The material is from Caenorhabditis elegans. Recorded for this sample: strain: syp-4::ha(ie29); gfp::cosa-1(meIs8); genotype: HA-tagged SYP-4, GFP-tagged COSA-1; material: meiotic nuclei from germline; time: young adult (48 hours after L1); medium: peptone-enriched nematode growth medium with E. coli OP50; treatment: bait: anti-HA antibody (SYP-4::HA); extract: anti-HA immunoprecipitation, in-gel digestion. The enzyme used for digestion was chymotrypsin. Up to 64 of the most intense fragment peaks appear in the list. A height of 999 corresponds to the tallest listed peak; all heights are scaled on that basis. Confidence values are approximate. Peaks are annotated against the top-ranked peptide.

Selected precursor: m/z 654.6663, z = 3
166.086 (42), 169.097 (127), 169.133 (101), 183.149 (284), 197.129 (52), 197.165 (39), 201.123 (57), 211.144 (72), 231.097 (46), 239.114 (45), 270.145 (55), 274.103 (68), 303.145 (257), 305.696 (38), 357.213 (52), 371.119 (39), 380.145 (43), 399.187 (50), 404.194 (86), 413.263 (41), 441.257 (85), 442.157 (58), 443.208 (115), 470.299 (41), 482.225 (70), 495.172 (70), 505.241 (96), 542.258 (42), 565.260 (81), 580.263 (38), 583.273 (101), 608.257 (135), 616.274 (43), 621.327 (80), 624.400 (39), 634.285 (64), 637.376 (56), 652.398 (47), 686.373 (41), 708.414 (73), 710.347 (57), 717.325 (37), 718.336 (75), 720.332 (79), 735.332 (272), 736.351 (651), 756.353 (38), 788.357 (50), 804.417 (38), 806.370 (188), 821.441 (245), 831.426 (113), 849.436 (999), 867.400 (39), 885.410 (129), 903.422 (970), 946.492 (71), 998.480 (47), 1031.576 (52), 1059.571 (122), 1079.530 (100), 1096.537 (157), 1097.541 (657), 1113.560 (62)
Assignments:
166.086  y1 +F
303.145  y2 +H
404.194  y3 +T
505.241  y4 +T
634.285  y5 +E
735.332  y6 +T
806.370  y7 +A
903.422  y8 +P
1113.560  y10 +PL
357.213  b3 +KID
621.327  b5 +YT
736.351  b6 +D
849.436  b7 +I
946.492  b8 +P
1059.571  b9 +L
616.274  y5-H2O
717.325  y6-H2O
788.357  y7-H2O
885.410  y8-H2O
443.208  y8-H2O^2+
718.336  b6-H2O
831.426  b7-H2O
821.441  a7
1031.576  a9
169.097  internal-PA
183.149  internal-IP-CO
211.144  internal-IP
231.097  internal-TE
239.114  internal-TH
270.145  internal-PAT
380.145  internal-DYT
399.187  internal-PATE
495.172  internal-DYTD
Putative peptide: KIDYTDIPLPATETTHF
Match probability: 0.99
Modifications: none
Chemical formula: C90H136N20O29
Monoisotopic mass: 1960.9782 Da
Share of listed intensity explained: 69%
Backbone bonds with an ion: 13 of 16
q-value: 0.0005
Protein match: Secreted protein (CELE_T08B6.9, Q86MH6)
Residues: 446-462